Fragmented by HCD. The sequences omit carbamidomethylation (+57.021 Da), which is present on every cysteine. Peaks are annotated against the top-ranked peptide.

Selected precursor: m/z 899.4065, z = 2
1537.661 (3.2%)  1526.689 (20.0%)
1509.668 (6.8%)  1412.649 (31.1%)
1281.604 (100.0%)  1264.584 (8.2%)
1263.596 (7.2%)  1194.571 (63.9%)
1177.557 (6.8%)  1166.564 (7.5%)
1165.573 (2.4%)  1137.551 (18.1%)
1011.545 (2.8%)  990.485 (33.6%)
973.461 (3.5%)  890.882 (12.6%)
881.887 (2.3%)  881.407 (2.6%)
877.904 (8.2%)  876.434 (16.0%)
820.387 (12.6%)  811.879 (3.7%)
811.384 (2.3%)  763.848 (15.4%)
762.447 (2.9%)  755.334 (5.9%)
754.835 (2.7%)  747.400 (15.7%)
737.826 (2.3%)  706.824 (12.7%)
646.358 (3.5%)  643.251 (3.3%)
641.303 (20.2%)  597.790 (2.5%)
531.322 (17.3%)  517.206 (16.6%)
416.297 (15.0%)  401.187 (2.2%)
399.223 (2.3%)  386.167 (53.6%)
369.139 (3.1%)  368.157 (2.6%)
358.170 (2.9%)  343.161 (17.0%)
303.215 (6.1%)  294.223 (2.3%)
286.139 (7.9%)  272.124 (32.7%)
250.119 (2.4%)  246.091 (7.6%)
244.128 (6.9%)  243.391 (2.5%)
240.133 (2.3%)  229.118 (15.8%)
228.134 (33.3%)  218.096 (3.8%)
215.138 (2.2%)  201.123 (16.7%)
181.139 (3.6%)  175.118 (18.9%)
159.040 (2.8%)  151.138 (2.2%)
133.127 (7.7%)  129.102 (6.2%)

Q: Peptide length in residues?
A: Number of residues: 15.

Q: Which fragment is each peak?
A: 1281.604 = y11 | 1194.571 = y10 | 386.167 = b3 | 990.485 = y8 | 228.134 = internal-IN | 272.124 = b2 | 1412.649 = y12 | 641.303 = y11 2+ | 1526.689 = y13 | 175.118 = y1 | 1137.551 = y9 | 531.322 = y4 | 201.123 = internal-DL-CO | 517.206 = b4 | 876.434 = y7 | 229.118 = internal-DL | 747.400 = y6 | 763.848 = y13 2+ | 416.297 = y3 | 706.824 = y12 2+ | 820.387 = y14 2+ | 890.882 = prec-NH3 2+ | 1264.584 = y11-NH3 | 246.091 = internal-NM | 1263.596 = y11-H2O | 244.128 = a2 | 1509.668 = y13-NH3 | 1177.557 = y10-NH3 | 303.215 = y2 | 755.334 = y13-NH3 2+ | 218.096 = internal-NM-CO | 811.879 = y14-NH3 2+ | 646.358 = y5 | 973.461 = y8-NH3 | 643.251 = b6-H2O | 369.139 = b3-NH3 | 358.170 = a3 | 159.040 = b1 | 754.835 = y13-H2O 2+ | 368.157 = b3-H2O | 597.790 = y10 2+ | 811.384 = y14-H2O 2+

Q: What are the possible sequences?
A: [Carbamyl]-DINMSGFNETDDLKR (confidence 99%)

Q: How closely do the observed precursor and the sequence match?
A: That is an error of -0.8 ppm, since the calculated m/z is 899.4072.

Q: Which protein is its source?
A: Plastin-3 (PLS3, P13797), residues 322 to 336.